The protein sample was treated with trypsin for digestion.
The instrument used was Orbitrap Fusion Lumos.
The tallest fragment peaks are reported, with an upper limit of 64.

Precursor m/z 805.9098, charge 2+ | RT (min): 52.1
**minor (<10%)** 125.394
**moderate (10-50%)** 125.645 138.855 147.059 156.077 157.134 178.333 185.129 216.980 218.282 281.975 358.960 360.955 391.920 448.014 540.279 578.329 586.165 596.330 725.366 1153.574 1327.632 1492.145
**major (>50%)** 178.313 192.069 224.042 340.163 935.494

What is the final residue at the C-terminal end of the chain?
Histidine, written H.

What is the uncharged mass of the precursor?
The m/z less the proton mass (1.00728), all multiplied by 2, is 1609.805 Da.

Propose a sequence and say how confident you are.
LAVC[Propionamide]SMPIGQSLPSH 99%

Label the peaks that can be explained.
935.494 [y9], 340.163 [y3], 185.129 [b2], 1327.632 [y12], 1153.574 [y11], 725.366 [y7], 540.279 [y5], 156.077 [y1], 157.134 [a2]

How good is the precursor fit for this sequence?
The m/z calculates to 805.9051, so the error is +5.8 ppm.